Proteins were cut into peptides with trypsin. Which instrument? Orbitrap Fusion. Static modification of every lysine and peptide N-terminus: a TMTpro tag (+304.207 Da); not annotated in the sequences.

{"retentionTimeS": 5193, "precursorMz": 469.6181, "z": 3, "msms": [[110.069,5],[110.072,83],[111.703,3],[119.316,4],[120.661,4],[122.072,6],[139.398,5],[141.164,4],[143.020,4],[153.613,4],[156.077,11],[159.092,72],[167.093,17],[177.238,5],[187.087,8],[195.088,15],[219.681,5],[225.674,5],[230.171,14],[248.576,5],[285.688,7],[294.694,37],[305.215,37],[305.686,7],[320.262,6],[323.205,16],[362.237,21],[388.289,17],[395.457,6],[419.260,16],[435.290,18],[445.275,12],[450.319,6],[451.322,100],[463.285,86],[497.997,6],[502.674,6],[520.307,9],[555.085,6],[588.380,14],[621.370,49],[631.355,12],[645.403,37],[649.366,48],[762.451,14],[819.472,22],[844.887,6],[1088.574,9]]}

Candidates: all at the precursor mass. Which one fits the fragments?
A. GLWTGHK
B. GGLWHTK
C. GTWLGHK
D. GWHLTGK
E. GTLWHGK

Choice C (GTWLGHK).

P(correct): 0.99
What each peak is:
451.32	y1+
463.29	b2+
110.07	imm H
159.09	imm W
621.37	a3+
649.37	b3+
294.69	y2++
305.22	tag ion
645.40	y3+
819.47	b5+
362.24	b1+
435.29	a2+
167.09	internal GH-CO
323.21	y3++
195.09	internal GH
762.45	b4+
588.38	y2+
445.28	b2-H2O+
631.36	b3-H2O+